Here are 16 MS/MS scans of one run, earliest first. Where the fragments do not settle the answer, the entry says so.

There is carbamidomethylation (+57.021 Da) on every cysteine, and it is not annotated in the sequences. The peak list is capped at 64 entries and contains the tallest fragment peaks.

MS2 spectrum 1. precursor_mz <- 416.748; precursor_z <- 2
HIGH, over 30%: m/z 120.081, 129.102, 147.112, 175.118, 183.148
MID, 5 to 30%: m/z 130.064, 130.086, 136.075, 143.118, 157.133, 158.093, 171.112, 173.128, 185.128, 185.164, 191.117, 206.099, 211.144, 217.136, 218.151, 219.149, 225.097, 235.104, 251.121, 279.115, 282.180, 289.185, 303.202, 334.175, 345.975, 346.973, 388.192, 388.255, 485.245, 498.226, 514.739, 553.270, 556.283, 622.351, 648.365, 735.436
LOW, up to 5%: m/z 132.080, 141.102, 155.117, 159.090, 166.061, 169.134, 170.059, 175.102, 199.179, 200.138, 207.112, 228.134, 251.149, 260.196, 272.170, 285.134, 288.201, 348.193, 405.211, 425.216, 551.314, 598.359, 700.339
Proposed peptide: PLAYVAAK
Match probability: 99%
Competing matches: n/a
Elemental formula: C40H65N9O10; Monoisotopic mass: 831.4854 Da; Measured neutral mass: 831.481 Da
Peak annotations: 129.102 is y1-H2O, 147.112 is y1, 183.148 is a2, 130.086 is y1-NH3, 136.075 is Y immonium, 289.185 is y3, 622.351 is y6, 211.144 is b2, 334.175 is int. AYV, 218.151 is y2, 282.180 is b3, 388.255 is y4, 735.436 is y7, 551.314 is y5, 200.138 is y2-H2O, 405.211 is int. AYVA

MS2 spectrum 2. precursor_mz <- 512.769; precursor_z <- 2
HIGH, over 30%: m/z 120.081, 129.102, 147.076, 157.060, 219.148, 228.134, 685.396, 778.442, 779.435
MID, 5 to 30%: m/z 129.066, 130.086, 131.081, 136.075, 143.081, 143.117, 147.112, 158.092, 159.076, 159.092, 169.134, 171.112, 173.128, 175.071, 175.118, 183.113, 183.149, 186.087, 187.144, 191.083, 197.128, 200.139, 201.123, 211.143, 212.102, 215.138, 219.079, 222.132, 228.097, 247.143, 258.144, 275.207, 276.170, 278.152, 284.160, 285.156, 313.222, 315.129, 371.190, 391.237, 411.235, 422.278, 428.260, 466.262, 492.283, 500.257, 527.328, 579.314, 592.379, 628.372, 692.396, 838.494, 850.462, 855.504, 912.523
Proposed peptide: SSASLSTLMK
Match probability: 99%
Competing matches: n/a
Elemental formula: C42H77N11O16S; Monoisotopic mass: 1023.5270 Da; Measured neutral mass: 1023.523 Da
Peak annotations: 129.102 is y1-H2O, 147.076 is a2, 779.435 is y7, 157.060 is b2-H2O, 147.112 is y1, 579.314 is y5, 278.152 is y2, 228.097 is b3-H2O, 175.071 is b2, 130.086 is y1-NH3, 850.462 is y8, 692.396 is y6, 492.283 is y4, 391.237 is y3, 315.129 is b4-H2O

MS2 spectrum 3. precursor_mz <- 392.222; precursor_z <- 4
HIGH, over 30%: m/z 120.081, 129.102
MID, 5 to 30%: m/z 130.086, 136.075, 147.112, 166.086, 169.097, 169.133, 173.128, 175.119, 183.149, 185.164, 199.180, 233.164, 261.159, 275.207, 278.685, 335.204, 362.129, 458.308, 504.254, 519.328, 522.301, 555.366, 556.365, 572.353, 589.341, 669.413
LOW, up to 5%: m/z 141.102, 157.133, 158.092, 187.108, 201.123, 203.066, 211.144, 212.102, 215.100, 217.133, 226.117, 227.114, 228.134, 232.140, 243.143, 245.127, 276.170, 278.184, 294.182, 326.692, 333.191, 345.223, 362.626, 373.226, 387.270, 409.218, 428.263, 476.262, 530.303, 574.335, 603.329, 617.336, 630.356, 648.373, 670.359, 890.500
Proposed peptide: FIVDSLNKEPFKK isolated at M+1
Match probability: 99%
Competing matches: n/a
Elemental formula: C74H117N17O20; Monoisotopic mass: 1563.8661 Da; Measured neutral mass: 1564.859 Da (M+1 peak)
Peak annotations: 120.081 is F immonium, 129.102 is y1-H2O, 233.164 is a2, 147.112 is y1, 130.086 is y1-NH3, 335.204 is y8+++, 519.328 is y4, 261.159 is b2, 275.207 is y2, 373.226 is int. PFK, 890.500 is y7, 603.329 is y10++, 630.356 is y5-H2O, 648.373 is y5

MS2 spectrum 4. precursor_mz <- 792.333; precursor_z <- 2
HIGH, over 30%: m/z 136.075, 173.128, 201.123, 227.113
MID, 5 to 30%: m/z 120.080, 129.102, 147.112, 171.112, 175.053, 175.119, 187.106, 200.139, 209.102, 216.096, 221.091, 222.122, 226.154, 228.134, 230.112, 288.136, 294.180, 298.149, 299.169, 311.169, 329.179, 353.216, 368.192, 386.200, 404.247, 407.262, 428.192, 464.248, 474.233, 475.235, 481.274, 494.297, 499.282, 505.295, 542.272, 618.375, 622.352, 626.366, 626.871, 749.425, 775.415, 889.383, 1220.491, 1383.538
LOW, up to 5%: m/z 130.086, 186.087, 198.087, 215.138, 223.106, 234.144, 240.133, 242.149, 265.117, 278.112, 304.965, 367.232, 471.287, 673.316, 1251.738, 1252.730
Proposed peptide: TVYGGGCSEMLMAHA
Match probability: 99%
Competing matches: n/a
Elemental formula: C65H102N18O22S3; Monoisotopic mass: 1582.6578 Da; Measured neutral mass: 1582.651 Da
Peak annotations: 173.128 is a2, 136.075 is Y immonium, 201.123 is b2, 227.113 is y2, 298.149 is y3, 1220.491 is y12, 1383.538 is y13, 889.383 is y8, 209.102 is y2-H2O, 542.272 is y5, 673.316 is y6, 278.112 is int. YGG

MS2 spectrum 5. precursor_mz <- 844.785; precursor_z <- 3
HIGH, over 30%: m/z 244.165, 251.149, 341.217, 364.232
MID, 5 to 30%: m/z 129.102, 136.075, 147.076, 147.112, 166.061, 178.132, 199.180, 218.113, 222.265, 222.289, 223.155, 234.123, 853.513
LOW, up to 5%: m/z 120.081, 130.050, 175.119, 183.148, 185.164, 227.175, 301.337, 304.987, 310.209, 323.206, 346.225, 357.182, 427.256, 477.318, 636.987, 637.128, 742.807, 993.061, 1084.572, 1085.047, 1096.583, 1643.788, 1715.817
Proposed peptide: LHLLAHSRPPVPEWSINQDPPK isolated at M+1
Match probability: 90%
Competing matches: n/a
Elemental formula: C116H179N33O31; Monoisotopic mass: 2530.3445 Da; Measured neutral mass: 2531.333 Da (M+1 peak)
Peak annotations: 341.217 is y3, 251.149 is b2, 364.232 is b3, 244.165 is y2, 129.102 is y1-H2O, 147.112 is y1, 199.180 is int. LL-CO, 223.155 is a2, 1084.572 is y19++, 477.318 is b4, 346.225 is b3-H2O, 323.206 is y3-H2O, 227.175 is int. LL

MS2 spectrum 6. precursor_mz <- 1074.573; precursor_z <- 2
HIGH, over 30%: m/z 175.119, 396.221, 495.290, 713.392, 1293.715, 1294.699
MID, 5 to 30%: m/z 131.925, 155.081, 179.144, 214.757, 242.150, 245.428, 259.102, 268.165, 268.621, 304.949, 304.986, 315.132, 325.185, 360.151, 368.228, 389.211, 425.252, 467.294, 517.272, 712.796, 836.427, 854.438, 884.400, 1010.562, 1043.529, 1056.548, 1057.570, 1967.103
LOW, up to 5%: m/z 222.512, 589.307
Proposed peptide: NSGTPGLQVPVSPTVPVQNQK isolated at M+1
Match probability: 90%
Competing matches: n/a
Elemental formula: C93H155N27O31; Monoisotopic mass: 2146.1382 Da; Measured neutral mass: 2147.131 Da (M+1 peak)
Peak annotations: 713.392 is y6, 1293.715 is y12, 396.221 is int. PGLQ, 495.290 is int. PGLQV, 1010.562 is y9, 854.438 is b9, 517.272 is y4, 155.081 is int. PG, 836.427 is b9-H2O, 268.165 is int. PGL, 325.185 is int. QVP, 389.211 is y3, 360.151 is b4, 259.102 is b3, 242.150 is int. LQ

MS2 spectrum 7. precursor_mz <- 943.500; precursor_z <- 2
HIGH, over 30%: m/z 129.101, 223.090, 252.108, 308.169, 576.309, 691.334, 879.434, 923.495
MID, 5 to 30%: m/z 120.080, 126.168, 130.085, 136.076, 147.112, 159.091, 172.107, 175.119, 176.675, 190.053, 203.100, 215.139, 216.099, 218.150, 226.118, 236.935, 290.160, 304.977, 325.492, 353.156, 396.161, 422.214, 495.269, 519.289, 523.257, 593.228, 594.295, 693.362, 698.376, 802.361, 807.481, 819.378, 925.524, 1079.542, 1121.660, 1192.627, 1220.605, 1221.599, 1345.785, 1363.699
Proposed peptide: AVHNTAVLFLQN[+0.9840]GPGFAK isolated at M+1
Match probability: 90%
Competing matches: n/a
Elemental formula: C87H133N23O24; Monoisotopic mass: 1883.9894 Da; Measured neutral mass: 1884.985 Da (M+1 peak)
Peak annotations: 576.309 is y6, 308.169 is b3, 129.101 is y1-H2O, 252.108 is int. HN, 691.334 is y7, 120.080 is F immonium, 519.289 is y5, 523.257 is b5, 1192.627 is y11, 693.362 is b7, 147.112 is y1, 594.295 is b6, 290.160 is b3-H2O, 802.361 is y8-NH3, 130.085 is y1-NH3, 218.150 is y2, 422.214 is b4, 353.156 is int. HNT, 1079.542 is y10

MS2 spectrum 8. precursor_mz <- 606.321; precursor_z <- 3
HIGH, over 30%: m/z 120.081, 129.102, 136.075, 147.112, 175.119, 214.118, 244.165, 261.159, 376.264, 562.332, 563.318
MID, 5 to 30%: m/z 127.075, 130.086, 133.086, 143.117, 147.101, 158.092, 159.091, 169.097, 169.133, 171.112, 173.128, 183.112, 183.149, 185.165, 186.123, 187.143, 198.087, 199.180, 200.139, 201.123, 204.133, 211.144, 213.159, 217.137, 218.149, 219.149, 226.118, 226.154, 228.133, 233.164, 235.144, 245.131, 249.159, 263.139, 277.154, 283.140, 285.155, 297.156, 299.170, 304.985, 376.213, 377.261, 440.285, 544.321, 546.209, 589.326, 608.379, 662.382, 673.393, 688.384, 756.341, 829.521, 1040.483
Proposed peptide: RDNCPLVANLVTSSLR isolated at M+2
Match probability: 80%
Competing matches: n/a
Measured neutral mass: 1815.941 Da (M+2 peak)
Peak annotations: 175.119 is y1, 563.318 is y5, 662.382 is y6, 756.341 is b6, 546.209 is b4, 1040.483 is b9, 158.092 is y1-NH3

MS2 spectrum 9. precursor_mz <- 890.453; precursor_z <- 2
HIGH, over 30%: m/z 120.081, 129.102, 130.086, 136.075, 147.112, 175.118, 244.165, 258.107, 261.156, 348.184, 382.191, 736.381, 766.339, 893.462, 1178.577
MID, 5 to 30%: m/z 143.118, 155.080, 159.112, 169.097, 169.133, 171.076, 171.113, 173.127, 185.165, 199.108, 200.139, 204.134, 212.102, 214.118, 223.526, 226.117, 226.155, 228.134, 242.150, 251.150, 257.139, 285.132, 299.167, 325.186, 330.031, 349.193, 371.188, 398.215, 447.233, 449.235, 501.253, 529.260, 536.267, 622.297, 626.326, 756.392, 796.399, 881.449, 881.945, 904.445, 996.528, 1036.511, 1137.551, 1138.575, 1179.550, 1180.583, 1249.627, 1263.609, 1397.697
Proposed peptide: QELFHQFISLSTSGGK isolated at M+1
Match probability: 99%
Competing matches: n/a
Elemental formula: C80H123N21O25; Monoisotopic mass: 1777.8999 Da; Measured neutral mass: 1778.891 Da (M+1 peak)
Peak annotations: 129.102 is y1-H2O, 120.081 is F immonium, 147.112 is y1, 766.339 is b6-NH3, 348.184 is y4, 736.381 is y8, 261.156 is y3, 258.107 is b2, 130.086 is y1-NH3, 536.267 is y6, 371.188 is b3, 996.528 is y10, 881.945 is precursor-NH3++ isotope, 449.235 is y5, 204.134 is y2, 398.215 is int. LFH, 881.449 is precursor-NH3++

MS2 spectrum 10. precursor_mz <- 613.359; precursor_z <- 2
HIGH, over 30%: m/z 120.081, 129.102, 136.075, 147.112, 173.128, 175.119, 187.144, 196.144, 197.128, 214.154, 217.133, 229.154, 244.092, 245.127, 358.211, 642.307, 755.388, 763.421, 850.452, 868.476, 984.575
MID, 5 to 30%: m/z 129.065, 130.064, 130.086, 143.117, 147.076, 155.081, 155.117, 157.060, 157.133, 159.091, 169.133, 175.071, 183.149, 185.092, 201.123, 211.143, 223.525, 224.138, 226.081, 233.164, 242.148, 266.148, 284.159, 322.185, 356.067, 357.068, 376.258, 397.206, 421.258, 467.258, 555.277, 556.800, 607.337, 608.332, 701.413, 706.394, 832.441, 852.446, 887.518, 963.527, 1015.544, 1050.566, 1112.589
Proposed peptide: QLPSVIQALEK
Match probability: 75%
Competing matches: n/a
Measured neutral mass: 1224.703 Da
Peak annotations: 214.154 is a2, 129.102 is y1-H2O, 984.575 is y9, 147.112 is y1, 130.086 is y1-NH3, 242.148 is b2, 887.518 is y8, 701.413 is y6, 224.138 is b2-H2O

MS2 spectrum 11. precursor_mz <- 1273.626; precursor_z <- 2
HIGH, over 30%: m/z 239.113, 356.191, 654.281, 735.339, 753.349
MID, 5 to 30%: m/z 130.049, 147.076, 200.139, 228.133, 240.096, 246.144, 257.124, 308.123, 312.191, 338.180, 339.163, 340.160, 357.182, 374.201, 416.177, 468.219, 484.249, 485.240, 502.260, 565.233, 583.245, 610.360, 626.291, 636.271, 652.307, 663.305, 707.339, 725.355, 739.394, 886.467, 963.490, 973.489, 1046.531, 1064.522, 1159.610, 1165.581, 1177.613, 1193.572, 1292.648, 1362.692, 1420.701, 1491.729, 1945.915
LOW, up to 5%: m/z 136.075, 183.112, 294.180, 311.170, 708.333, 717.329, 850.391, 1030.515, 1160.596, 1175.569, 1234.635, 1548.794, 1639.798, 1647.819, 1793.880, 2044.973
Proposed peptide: THTQDAVPLTLGQEFSGYVQQVQ
Match probability: 99%
Competing matches: n/a
Elemental formula: C112H172N30O38; Monoisotopic mass: 2545.2449 Da; Measured neutral mass: 2545.237 Da
Peak annotations: 753.349 is b7, 654.281 is b6, 735.339 is b7-H2O, 239.113 is b2, 356.191 is y3-H2O, 147.076 is y1, 725.355 is a7, 228.133 is y2-H2O, 636.271 is b6-H2O, 246.144 is y2, 484.249 is y4-H2O, 257.124 is int. QQ, 963.490 is b9, 583.245 is b5, 1177.613 is b11, 130.049 is y1-NH3, 340.160 is b3, 502.260 is y4, 1159.610 is b11-H2O, 1064.522 is b10, 565.233 is b5-H2O, 374.201 is y3, 485.240 is y4-NH3, 1046.531 is b10-H2O, 468.219 is b4, 1945.915 is b18, 416.177 is int. TQDA, 308.123 is int. SGY, 312.191 is int. PLT, 1362.692 is b13, 1491.729 is b14, 1160.596 is b11-NH3, 294.180 is int. PLT-H2O, 850.391 is b8, 2044.973 is b19, 1793.880 is y16, 136.075 is Y immonium, 1234.635 is b12

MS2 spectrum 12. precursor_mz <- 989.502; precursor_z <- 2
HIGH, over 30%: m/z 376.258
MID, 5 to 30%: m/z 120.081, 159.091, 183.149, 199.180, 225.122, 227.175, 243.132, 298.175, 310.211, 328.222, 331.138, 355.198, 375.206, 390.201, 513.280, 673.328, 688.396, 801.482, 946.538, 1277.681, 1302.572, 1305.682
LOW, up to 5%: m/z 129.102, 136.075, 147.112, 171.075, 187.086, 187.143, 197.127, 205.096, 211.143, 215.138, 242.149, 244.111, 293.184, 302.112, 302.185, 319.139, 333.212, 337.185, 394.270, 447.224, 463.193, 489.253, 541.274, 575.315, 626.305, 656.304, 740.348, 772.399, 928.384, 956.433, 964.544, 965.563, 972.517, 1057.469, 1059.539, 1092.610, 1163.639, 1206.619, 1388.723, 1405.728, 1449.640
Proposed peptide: KIGYNPDTVAFVPISGWN
Match probability: 90%
Competing matches: n/a
Elemental formula: C93H136N22O26; Monoisotopic mass: 1976.9996 Da; Measured neutral mass: 1976.989 Da
Peak annotations: 120.081 is F immonium, 673.328 is y6, 159.091 is W immonium, 1305.682 is b12, 331.138 is int. SGW, 310.211 is int. VPI, 1277.681 is a12, 355.198 is int. PISG, 298.175 is int. PIS, 302.112 is y2-NH3, 1206.619 is b11, 319.139 is y2, 541.274 is int. PISGW, 463.193 is y4, 1059.539 is b10, 656.304 is y6-NH3, 136.075 is Y immonium, 772.399 is y7

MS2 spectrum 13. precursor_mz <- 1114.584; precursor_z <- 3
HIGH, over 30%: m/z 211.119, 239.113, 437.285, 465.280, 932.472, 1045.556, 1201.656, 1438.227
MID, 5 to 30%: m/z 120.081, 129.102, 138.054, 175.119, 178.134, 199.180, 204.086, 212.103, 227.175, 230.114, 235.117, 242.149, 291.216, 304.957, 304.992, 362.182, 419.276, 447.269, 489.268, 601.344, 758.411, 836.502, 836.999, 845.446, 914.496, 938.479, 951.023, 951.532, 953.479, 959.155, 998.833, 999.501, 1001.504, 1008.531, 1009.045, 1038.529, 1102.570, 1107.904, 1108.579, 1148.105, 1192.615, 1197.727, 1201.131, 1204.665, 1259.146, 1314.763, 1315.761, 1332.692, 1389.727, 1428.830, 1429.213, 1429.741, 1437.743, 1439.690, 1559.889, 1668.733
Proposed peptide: IGAHSHIRGLGLDDALEPRQASQGM[+15.9949]VGQLAAR isolated at M+1
Match probability: 30%
Competing matches: n/a
Measured neutral mass: 3340.730 Da (M+1 peak)
Peak annotations: 1438.227 is y27++, 175.119 is y1, 1332.692 is y13, 1429.741 is y27-NH3++, 1108.579 is precursor-NH3+++, 1148.105 is b22++, 914.496 is y17++, 242.149 is b3

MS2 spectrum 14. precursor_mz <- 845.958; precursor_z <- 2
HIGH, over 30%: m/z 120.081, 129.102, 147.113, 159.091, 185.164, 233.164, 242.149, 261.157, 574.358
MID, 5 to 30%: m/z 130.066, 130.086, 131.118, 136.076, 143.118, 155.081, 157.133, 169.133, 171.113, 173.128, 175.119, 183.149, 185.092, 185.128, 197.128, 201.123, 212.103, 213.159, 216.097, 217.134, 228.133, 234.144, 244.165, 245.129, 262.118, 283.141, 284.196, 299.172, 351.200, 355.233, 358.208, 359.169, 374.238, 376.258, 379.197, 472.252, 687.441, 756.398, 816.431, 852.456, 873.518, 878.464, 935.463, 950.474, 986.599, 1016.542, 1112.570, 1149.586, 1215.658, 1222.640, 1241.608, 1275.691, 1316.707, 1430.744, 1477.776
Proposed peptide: IFNTN[+0.9840]NLWISLGAVK
Match probability: 50%
Competing matches: IFNTNN[+0.9840]LWISLGAVK, 45%
Measured neutral mass: 1689.901 Da
Peak annotations for the first candidate: 120.081 is F immonium, 242.149 is int. LGA, 129.102 is y1-H2O, 233.164 is a2, 159.091 is W immonium, 574.358 is y6, 147.113 is y1, 261.157 is b2, 873.518 is y8, 687.441 is y7, 130.086 is y1-NH3, 374.238 is y4, 1215.658 is y11, 986.599 is y9, 228.133 is int. GAV, 1316.707 is y12, 1430.744 is y13

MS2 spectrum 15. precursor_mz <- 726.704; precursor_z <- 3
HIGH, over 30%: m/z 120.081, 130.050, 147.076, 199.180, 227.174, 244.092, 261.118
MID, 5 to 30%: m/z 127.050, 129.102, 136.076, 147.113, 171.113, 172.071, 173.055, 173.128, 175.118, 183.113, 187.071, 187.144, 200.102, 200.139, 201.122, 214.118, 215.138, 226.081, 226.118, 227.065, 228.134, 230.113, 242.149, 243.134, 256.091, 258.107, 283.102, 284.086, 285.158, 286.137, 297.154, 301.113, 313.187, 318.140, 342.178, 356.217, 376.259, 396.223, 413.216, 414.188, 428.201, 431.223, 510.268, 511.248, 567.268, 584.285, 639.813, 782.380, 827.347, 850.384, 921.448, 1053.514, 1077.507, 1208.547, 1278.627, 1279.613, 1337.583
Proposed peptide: LLEMNLMHAPQVADAILGNQ
Match probability: 90%
Competing matches: n/a
Elemental formula: C94H156N26O29S2; Monoisotopic mass: 2177.0973 Da; Measured neutral mass: 2177.090 Da
Peak annotations: 199.180 is a2, 147.076 is y1, 227.174 is b2, 130.050 is y1-NH3, 244.092 is y2-NH3, 261.118 is y2, 356.217 is b3, 301.113 is y3-NH3, 1053.514 is b9, 286.137 is int. VAD, 511.248 is int. PQVAD, 639.813 is b11++, 171.113 is int. VA, 228.134 is int. NL, 782.380 is b14++, 226.118 is int. PQ, 318.140 is y3, 258.107 is int. ADA, 297.154 is int. APQ, 1278.627 is b11, 243.134 is int. LE, 172.071 is int. GN, 396.223 is int. APQV, 200.139 is int. NL-CO, 431.223 is y4, 215.138 is int. LE-CO, 413.216 is y4-H2O, 187.071 is int. AD

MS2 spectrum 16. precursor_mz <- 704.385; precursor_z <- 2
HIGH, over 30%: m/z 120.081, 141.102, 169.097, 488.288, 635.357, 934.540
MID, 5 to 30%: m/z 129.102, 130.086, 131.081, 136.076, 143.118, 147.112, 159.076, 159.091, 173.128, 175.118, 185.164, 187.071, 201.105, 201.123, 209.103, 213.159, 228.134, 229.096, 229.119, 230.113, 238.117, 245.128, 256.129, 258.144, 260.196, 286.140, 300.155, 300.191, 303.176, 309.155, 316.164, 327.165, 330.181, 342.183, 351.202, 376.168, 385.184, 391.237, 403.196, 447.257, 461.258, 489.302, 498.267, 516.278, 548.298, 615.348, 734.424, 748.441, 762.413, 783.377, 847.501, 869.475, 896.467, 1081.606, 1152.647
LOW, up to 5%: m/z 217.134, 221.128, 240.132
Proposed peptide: SAPAFSLVFPMLK
Match probability: 99%
Competing matches: n/a
Elemental formula: C68H106N14O16S; Monoisotopic mass: 1406.7632 Da; Measured neutral mass: 1406.755 Da
Peak annotations: 488.288 is y4, 169.097 is int. AP, 141.102 is int. AP-CO, 120.081 is F immonium, 635.357 is y5, 934.540 is y8, 260.196 is y2, 1081.606 is y9, 147.112 is y1, 129.102 is y1-H2O, 316.164 is int. PAF, 131.081 is a2, 734.424 is y6, 256.129 is b3, 130.086 is y1-NH3, 342.183 is int. PML, 201.123 is int. SL, 1152.647 is y10, 159.076 is b2, 403.196 is int. PAFS, 173.128 is int. SL-CO, 185.164 is int. LV-CO, 847.501 is y7, 376.168 is int. FPM, 309.155 is b4-H2O, 615.348 is int. PAFSLV, 447.257 is int. FSLV, 516.278 is int. PAFSL, 300.191 is int. SLV, 245.128 is int. FP, 327.165 is b4, 391.237 is y3, 213.159 is int. LV, 228.134 is a3, 238.117 is b3-H2O, 240.132 is int. APA, 217.134 is int. FP-CO

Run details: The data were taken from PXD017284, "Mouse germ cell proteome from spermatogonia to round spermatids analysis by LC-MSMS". Source organism: Mus musculus. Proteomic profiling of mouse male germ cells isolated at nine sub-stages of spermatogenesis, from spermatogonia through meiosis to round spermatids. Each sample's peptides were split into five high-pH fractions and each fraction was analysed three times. Sample details: material: male germ cells; fraction: fraction 5. Cleaved with trypsin. The mass spectrometer used was Q Exactive HF, with HCD as the fragmentation method.